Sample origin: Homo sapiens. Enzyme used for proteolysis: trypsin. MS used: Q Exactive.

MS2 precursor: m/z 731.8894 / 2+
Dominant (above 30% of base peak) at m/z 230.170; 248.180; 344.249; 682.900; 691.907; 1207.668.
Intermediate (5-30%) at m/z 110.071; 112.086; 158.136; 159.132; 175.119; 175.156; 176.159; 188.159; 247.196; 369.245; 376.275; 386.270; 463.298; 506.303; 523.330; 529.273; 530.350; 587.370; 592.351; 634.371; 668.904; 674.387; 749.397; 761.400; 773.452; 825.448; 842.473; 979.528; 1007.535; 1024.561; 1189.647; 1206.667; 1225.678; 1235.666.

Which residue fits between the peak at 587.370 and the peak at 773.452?
The gap equals 186.082 and corresponds to tryptophan (W), which has a residue mass of 186.079.

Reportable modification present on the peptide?
Yes, namely a TMT 6/10/11-plex tag on the N-terminus, phosphorylation on S3 and a TMT 6/10/11-plex tag on K8.

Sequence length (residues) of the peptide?
The peptide has 8 residues.

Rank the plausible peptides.
  (+229.16)-RHS(+79.97)WGPGK(+229.16): 99%

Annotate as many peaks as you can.
imm H at 110.071 | imm R-NH3 at 112.086 | intact tag at 230.170 | y1 at 376.275 | b1 at 386.270 | b2-NH3 at 506.303 | b2 at 523.330 | y3 at 530.350 | y4 at 587.370 | b3-H3PO4 at 592.351 | precursor-H3PO4 2+ at 682.900 | y5 at 773.452 | y6-H3PO4 at 842.473 | y7-H3PO4 at 979.528

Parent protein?
A-kinase anchor protein 13 (AKAP13, Q12802), residues 1563 to 1570.

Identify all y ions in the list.
y1, y3, y4 and y5.